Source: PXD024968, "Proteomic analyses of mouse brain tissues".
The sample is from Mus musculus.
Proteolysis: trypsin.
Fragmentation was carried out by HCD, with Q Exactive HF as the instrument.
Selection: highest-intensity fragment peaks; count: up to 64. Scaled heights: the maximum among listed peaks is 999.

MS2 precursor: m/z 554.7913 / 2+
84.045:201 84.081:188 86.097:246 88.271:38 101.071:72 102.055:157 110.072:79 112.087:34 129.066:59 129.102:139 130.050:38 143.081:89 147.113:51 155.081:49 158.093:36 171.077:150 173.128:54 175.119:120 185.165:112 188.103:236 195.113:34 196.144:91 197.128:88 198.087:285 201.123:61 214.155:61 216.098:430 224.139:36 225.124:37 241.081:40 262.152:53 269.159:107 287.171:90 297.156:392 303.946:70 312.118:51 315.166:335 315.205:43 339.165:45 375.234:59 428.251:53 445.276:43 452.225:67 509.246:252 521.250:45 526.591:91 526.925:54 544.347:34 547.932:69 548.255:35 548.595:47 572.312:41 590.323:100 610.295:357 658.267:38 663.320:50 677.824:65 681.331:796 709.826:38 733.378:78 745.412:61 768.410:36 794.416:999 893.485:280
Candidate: NTVIATGGYGR (prob. 99%)
Modifications: none
Theoretical neutral mass: 1107.5673 Da
Mass error: +0.7 ppm
Share of listed intensity explained: 62%
Bond coverage: 7 of 10
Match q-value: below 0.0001
From protein: Succinate dehydrogenase [ubiquinone] flavoprotein subunit, mitochondrial (Sdha, Q8K2B3)
Residues: 251-261
Species: Mus musculus
Measured neutral mass: 1107.568 Da
Stretches of unproven order: N1-T2, G8-G10
Assigned peaks:
immonium L/I 86.097
immonium R-NH3 112.087
y1-NH3 158.093
int TV-CO 173.128
y1 175.119
a2 188.103
b2-H2O 198.087
int TV 201.123
b2 216.098
a3 287.171
b3-H2O 297.156
b3 315.166
b4 428.251
y4 452.225
y5 509.246
y6 610.295
y7-H2O 663.320
y7 681.331
y8 794.416
y9 893.485